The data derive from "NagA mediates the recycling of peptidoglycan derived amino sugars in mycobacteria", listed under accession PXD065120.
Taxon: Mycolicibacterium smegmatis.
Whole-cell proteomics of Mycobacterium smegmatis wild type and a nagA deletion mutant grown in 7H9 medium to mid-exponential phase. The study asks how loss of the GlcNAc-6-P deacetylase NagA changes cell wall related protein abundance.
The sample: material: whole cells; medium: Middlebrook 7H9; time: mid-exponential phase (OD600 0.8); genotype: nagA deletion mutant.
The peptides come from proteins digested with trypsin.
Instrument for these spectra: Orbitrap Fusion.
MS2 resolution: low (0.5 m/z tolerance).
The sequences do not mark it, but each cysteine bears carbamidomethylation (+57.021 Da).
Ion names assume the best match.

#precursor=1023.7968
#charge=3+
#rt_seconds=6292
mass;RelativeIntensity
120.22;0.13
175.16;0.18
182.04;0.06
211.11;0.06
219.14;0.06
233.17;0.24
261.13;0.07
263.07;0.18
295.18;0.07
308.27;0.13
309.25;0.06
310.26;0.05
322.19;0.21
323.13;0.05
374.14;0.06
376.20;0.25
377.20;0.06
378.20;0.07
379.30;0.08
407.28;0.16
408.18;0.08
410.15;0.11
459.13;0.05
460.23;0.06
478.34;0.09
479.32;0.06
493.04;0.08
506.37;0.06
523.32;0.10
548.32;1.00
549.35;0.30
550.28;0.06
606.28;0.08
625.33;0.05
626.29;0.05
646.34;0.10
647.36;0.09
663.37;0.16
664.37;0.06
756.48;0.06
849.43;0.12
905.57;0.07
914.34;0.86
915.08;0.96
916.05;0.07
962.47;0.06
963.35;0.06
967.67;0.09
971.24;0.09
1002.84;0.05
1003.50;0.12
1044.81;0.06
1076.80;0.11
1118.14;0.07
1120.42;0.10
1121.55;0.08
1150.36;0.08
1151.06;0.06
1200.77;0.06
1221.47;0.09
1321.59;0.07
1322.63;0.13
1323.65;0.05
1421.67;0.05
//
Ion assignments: y1 175.16 | y2 322.19 | y4 548.32 | y5 663.37 | y7 849.43 | y8 962.47 | y10 1120.42 | y18^2 967.67 | y19^2 1002.84 | y20^2 1076.80 | y22^2 1200.77 | b2 261.13 | b3 376.20 | b4 523.32 | y5-NH3 646.34 | y17-H2O^2 915.08 | a2 233.17 | b3 M+1 377.20 | y4 M+1 549.35 | y5 M+1 664.37 | y10 M+1 1121.55
Shortlist:
#1 FLDM[Oxidation]FTFFASSALGM[Oxidation]NHSALADDPEFR (firm)
Mods: oxidation on M4 and oxidation on M15; Molecular formula: C138H197N33O43S2; Precursor mass error: +0.0 ppm; Explained intensity: 51%; Bonds covered: 14 of 26; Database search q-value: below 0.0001; Measured neutral mass: 3068.369 Da; Order not fixed by the main ion series: F1-L2, T6-F7, S10-H17, S18-A19, A21-D22, P24-E25